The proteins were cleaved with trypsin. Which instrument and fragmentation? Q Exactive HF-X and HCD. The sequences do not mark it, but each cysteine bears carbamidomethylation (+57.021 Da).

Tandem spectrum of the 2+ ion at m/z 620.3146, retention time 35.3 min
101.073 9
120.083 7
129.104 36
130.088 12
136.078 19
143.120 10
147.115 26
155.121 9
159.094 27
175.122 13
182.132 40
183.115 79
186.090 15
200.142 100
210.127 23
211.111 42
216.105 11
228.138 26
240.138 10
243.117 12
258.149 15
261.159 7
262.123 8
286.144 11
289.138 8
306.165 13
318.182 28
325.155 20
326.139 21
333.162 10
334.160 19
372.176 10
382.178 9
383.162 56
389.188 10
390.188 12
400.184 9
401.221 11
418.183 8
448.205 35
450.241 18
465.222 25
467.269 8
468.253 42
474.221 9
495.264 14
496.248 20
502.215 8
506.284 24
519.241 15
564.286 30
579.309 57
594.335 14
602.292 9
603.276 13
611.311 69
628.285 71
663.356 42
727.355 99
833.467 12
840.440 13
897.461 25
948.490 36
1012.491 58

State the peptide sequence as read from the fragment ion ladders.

The neutral mass of the precursor (m/z 620.3146, 2+) is 1238.615 Da.

y fragments, read from the C-terminus, starting with one water and one proton (19.018):
y1 147.115: +128.097 = K
y2 261.159: +114.044 = N
y3 318.182: +57.023 = G
y4 465.222: +147.040 = M(+15.99)
y5 628.285: +163.063 = Y
y6 727.355: +99.070 = V
y7 840.440: +113.085 = L/I
y8 897.461: +57.021 = G
y9 1012.491: +115.030 = D
From the last y ion to the whole peptide (MH+): 227.13 = a gap that may be A + R, or L/I + N, or Q + V (this step gives no order)

Starting from a proton (1.007), the b series reads from the N-terminus:
b2 228.138: +227.131 = a gap that may be A + R, or L/I + N, or Q + V (this step gives no order)
b4 400.184: +172.046 = a gap that may be D + G (this step gives no order)

Combined: [227.131]DGLVYM[Oxidation]GNK. These steps give only the mass of each gap. L is written for L/I.

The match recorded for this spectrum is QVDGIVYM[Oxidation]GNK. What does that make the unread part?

227.131: QV, 227.127 by calculation
Calculated mass 1238.597 Da; observed 1238.615 Da.

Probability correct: 99%
Interpreted peaks: {"147.115": "y1", "261.159": "y2", "318.182": "y3", "465.222": "y4", "628.285": "y5", "727.355": "y6", "840.440": "y7", "897.461": "y8", "1012.491": "y9", "228.138": "b2", "400.184": "b4", "129.104": "y1-H2O", "130.088": "y1-NH3", "401.221": "y4-CH4SO", "564.286": "y5-CH4SO", "663.356": "y6-CH4SO", "833.467": "y8-CH4SO", "948.490": "y9-CH4SO", "210.127": "b2-H2O", "211.111": "b2-NH3", "325.155": "b3-H2O", "326.139": "b3-NH3", "382.178": "b4-H2O", "383.162": "b4-NH3", "495.264": "b5-H2O", "496.248": "b5-NH3", "594.335": "b6-H2O", "101.073": "a1", "200.142": "a2", "611.311": "prec-H2O 2+", "286.144": "int. DGI", "136.078": "Y immonium"}